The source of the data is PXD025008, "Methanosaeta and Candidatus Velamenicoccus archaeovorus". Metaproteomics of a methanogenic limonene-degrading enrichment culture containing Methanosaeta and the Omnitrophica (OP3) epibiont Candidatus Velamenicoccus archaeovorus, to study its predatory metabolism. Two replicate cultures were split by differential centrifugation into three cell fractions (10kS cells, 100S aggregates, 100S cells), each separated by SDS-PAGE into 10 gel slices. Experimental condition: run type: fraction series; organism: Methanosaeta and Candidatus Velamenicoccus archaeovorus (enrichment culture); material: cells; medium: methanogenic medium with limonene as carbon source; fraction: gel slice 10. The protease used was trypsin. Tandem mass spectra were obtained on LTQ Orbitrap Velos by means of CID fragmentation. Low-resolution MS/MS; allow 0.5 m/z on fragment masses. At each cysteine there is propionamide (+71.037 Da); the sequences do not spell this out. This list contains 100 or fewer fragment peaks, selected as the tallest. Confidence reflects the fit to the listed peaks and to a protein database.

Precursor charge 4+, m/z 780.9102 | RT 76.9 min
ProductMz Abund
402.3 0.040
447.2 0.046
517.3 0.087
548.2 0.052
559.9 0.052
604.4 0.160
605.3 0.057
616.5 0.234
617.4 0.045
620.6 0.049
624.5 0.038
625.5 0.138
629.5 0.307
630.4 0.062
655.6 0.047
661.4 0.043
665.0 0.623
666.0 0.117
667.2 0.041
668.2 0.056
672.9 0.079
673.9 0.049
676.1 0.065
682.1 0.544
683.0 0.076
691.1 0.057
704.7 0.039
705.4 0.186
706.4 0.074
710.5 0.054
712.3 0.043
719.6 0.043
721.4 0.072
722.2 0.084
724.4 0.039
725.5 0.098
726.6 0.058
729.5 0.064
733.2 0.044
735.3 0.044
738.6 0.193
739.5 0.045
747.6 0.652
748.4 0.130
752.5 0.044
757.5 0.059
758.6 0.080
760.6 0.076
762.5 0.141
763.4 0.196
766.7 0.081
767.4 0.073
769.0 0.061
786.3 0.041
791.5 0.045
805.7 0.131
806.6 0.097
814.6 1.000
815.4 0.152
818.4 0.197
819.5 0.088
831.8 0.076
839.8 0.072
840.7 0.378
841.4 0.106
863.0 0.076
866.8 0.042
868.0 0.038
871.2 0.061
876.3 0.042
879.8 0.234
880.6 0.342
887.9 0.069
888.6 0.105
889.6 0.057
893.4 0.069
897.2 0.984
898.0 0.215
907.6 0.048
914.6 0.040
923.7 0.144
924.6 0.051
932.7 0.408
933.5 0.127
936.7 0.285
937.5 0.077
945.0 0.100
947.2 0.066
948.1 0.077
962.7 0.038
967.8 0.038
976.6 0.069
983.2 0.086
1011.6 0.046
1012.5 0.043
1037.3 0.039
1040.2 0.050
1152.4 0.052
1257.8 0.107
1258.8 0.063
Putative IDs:
#1 RIFSSTDLESLLMGELAPLASAITSDINR (confidence 0.99)
Formula: C135H226N36O46S; Precursor error: -1.8 ppm; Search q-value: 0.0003; Neutral mass: 3119.612 Da; Residues the ladder does not order: R1-L11, G14-E15, P18-A20, S21-A22, I27-R29
Annotated peaks:
402.3 → y3
517.3 → y4
604.4 → y5
605.3 → y5 isotope
625.5 → b11(2+)
629.5 → y12(2+)
665.0 → y13(2+)
682.1 → b12(2+)
705.4 → y6
706.4 → y6 isotope
747.6 → b13(2+)
814.6 → y16(2+)
818.4 → y7
819.5 → y7 isotope
840.7 → b15(2+)
879.8 → y17(2+)
897.2 → b16(2+)
923.7 → b17-H2O(2+)
932.7 → b17(2+)
936.7 → y18(2+)
976.6 → y9
1257.8 → y12
1258.8 → y12 isotope